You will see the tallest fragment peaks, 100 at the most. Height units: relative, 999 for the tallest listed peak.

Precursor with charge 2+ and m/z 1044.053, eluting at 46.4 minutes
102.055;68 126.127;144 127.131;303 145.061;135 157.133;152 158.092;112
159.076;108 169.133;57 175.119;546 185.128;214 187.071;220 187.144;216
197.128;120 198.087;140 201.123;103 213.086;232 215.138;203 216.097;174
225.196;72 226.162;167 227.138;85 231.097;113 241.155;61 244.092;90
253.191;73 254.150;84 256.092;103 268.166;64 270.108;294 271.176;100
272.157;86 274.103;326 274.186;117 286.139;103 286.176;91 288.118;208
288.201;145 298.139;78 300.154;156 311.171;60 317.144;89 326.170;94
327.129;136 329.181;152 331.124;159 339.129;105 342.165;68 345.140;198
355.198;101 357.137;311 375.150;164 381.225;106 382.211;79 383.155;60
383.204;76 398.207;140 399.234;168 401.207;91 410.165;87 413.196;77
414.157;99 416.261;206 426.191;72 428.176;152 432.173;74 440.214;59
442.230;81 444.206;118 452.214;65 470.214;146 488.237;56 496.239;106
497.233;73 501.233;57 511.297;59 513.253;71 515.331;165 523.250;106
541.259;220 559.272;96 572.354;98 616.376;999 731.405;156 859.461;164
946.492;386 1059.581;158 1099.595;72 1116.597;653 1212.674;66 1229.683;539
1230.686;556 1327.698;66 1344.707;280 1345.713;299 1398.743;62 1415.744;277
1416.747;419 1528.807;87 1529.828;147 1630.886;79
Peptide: IASGETLADLGLSQDTVQLR
Reliability: 99%
Other candidates: -
Molecular formula: C88H151N25O33
Theoretical neutral mass: 2086.0906 Da
Backbone bonds with an ion: 17 of 19
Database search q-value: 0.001
Protein: Pyruvate carboxylase (KCV87_26065, A0AA45R2K7)
Position in protein: 315-334
Observed mass: 2086.091 Da
Order taken from the database: I1-A2, E5-T6
Identified fragments:
102.055 → imm. E
145.061 → int SG
157.133 → a2
158.092 → y1-NH3
159.076 → int AS
175.119 → y1
185.128 → b2
187.071 → int GE
187.144 → int TL-CO
197.128 → int TL-H2O
198.087 → int SQ-H2O
201.123 → int LS
213.086 → int ET-H2O
215.138 → int TL
216.097 → int SQ
231.097 → int ET
244.092 → int QD
254.150 → b3-H2O
256.092 → int SGE-H2O
268.166 → int TLA-H2O
270.108 → int GET-H2O
271.176 → y2-NH3
272.157 → b3
274.103 → int SGE
286.139 → int DLG
286.176 → int TLA
288.118 → int GET
288.201 → y2
300.154 → int LAD
311.171 → b4-H2O
327.129 → int QDT-H2O
329.181 → b4
331.124 → int SQD
345.140 → int QDT
375.150 → int SGET
399.234 → y3-NH3
416.261 → y3
432.173 → int SQDT
440.214 → b5-H2O
444.206 → int LSQD
515.331 → y4
541.259 → b6-H2O
559.272 → b6
616.376 → y5
731.405 → y6
859.461 → y7
946.492 → y8
1059.581 → y9
1116.597 → y10
1229.683 → y11
1230.686 → y11 13C
1344.707 → y12
1345.713 → y12 13C
1415.744 → y13
1416.747 → y13 13C

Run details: The material is from Actinosynnema pretiosum. Conditions of this sample: strain: ATCC 31280; material: mycelium cell lysate; genotype: wild type; extract: photoaffinity probe pull-down, streptavidin enrichment; tmt mix: dead-YNE control probe (126) and QG-YNE AP-3 probe (127). The peptides come from proteins digested with trypsin. Mass spectrometer Orbitrap Fusion Lumos, fragmentation HCD.